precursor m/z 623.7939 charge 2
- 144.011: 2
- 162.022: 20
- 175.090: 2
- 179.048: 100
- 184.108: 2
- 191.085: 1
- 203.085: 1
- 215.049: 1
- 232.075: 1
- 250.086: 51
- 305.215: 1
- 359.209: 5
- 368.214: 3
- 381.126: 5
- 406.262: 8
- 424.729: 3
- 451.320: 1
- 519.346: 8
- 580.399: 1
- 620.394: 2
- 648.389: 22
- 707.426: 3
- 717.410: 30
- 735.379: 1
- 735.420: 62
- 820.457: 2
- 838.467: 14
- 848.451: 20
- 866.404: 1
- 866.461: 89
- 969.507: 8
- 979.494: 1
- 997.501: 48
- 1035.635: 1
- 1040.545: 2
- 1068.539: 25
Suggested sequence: [+304.2071]-TLESMMAC[+57.0215] (confidence 99%)
Mods: a TMTpro tag on the N-terminus and carbamidomethylation on C8; Molecular formula: C44[13C]7H88N10[15N]2O17S3; Monoisotopic mass: 1245.5728 Da; Error: +0.4 ppm; Bonds covered: 7 of 7; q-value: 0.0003; From protein: Guanine nucleotide-binding protein subunit alpha-11 (Gna11, P21278); Residues: 2-9; Protein's organism: Mus musculus; Neutral mass: 1245.573 Da
Matched peaks: 175.090 [internal-MA-CO]; 179.048 [y1+]; 203.085 [internal-MA]; 232.075 [y2-H2O+]; 250.086 [y2+]; 305.215 [tag ion]; 381.126 [y3+]; 406.262 [b1+]; 519.346 [b2+]; 620.394 [a3+]; 648.389 [b3+]; 707.426 [a4+]; 717.410 [b4-H2O+]; 735.420 [b4+]; 838.467 [a5+]; 848.451 [b5-H2O+]; 866.461 [b5+]; 969.507 [a6+]; 979.494 [b6-H2O+]; 997.501 [b6+]; 1040.545 [a7+]; 1068.539 [b7+]

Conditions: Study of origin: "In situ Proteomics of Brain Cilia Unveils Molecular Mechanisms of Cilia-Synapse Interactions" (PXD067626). The sample material stems from Mus musculus. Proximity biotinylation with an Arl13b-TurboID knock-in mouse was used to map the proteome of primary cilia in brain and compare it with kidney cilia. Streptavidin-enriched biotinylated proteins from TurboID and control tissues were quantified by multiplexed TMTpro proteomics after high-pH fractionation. The sample was digested using trypsin. Peptides were fragmented with HCD.